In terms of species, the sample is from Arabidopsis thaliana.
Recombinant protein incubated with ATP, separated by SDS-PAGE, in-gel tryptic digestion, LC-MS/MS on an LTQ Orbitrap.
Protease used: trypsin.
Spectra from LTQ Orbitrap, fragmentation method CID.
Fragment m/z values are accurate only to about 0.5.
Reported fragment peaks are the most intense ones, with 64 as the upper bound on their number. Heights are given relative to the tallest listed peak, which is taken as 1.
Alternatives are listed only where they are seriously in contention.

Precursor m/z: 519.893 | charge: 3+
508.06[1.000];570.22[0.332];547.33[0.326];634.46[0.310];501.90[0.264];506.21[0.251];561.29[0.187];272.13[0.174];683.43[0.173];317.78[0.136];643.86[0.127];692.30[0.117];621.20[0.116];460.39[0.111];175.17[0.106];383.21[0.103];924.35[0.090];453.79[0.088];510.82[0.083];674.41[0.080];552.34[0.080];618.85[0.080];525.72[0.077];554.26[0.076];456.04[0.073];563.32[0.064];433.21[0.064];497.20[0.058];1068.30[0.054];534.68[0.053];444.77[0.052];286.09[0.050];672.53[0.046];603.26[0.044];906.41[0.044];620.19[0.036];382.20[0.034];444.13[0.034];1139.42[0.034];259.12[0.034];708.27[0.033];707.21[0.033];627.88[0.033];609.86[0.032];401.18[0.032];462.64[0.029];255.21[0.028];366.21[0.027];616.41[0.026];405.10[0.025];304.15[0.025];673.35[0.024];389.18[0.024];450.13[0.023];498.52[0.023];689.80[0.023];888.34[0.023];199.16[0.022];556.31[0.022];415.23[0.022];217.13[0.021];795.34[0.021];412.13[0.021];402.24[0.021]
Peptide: SSEESTSSESGAFPR (prob. 99%)
Mods: none
Molecular formula: C62H96N18O29
Monoisotopic mass: 1556.6591 Da
Explained intensity: 56%
Bond coverage: 10 of 14
Neutral mass: 1556.657 Da
Peak identities: y2 272.13; y5 547.33; y6 634.46; y6++ 317.78; y7++ 382.20; y11++ 563.32; y12++ 627.88; b3 304.15; b4 433.21; b6 621.20; b7 708.27; b8 795.34; b9 924.35; b10++ 506.21; b11 1068.30; b12 1139.42; b12++ 570.22; b13++ 643.86; y2-NH3 255.21; y6-H2O 616.41; y9-H2O++ 460.39; y10-H2O++ 510.82; b3-H2O 286.09; b4-H2O 415.23; b6-H2O 603.26; b9-H2O 906.41; b9-H2O++ 453.79; b12-H2O++ 561.29; y1 or b2 175.17; b14-H2O++ or y13-H2O++ 683.43; y13++ or b14++ 692.30